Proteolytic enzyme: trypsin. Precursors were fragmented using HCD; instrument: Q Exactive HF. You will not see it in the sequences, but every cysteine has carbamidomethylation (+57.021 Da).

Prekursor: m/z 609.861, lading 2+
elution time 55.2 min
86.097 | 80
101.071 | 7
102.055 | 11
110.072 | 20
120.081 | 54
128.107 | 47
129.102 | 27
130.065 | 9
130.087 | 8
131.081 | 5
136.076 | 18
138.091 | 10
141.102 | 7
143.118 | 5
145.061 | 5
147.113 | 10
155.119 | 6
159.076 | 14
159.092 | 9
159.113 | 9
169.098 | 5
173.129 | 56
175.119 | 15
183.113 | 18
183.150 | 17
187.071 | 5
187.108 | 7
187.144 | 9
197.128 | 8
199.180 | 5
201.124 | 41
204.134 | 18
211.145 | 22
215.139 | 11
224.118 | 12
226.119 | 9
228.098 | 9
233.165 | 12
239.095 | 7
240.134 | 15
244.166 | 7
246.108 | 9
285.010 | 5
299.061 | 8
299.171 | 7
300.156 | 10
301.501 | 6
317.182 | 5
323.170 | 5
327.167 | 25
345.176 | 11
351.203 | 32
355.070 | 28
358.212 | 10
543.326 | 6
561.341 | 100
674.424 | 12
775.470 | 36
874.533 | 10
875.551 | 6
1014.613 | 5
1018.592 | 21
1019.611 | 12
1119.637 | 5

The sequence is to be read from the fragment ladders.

With m/z 609.861 and charge 2+, the precursor has a neutral mass of 1217.707 Da.

Series: y; read from: C-terminus; start: water plus a proton (19.018):
y1 147.113: +128.095 = K
y2 204.134: +57.021 = G
y3 351.203: +147.069 = F
y5 561.341: +210.138 = possibly L/I + P (order not shown)
y6 674.424: +113.083 = L/I
y7 775.470: +101.046 = T
y8 874.533: +99.063 = V
y10 1018.592: +144.059 = possibly G + S (order not shown)
y11 1119.637: +101.045 = T
From: last y ion; to: whole peptide (MH+); difference: 99.08 = V

Here is the b series, read from the N-terminus and starting from a proton (1.007):
b2 201.124: +200.117 = possibly L/I + S, or T + V (order not shown)
b4 345.176: +144.052 = possibly G + S (order not shown)

Putting the steps together: VT[144.052]VTL[210.138]FGK. This is not a full sequence. Leu and Ile weigh the same, so both are written L.

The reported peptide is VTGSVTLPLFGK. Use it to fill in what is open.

Gap 144.052 -> GS (144.053)
Gap 210.138 -> PL (210.137)
Its calculated mass is 1217.702 Da, and the precursor gives 1217.707.

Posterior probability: 99%
What each peak is: L/I immonium at 86.10, F immonium at 120.08, y1-H2O at 129.10, y1-NH3 at 130.09, internal-TG-CO at 131.08, internal-GS at 145.06, y1 at 147.11, internal-TG at 159.08, a2 at 173.13, b2-H2O at 183.11, internal-LP-CO at 183.15, y2-NH3 at 187.11, internal-TL-CO at 187.14, internal-TL-H2O at 197.13, b2 at 201.12, y2 at 204.13, internal-LP at 211.15, internal-TL at 215.14, internal-TGS-H2O at 228.10, b3-H2O at 240.13, internal-TGS at 246.11, a4 at 317.18, b4-H2O at 327.17, b4 at 345.18, y3 at 351.20, internal-PLF at 358.21, y5 at 561.34, y6 at 674.42, y7 at 775.47, y8 at 874.53, y10 at 1018.59, y11 at 1119.64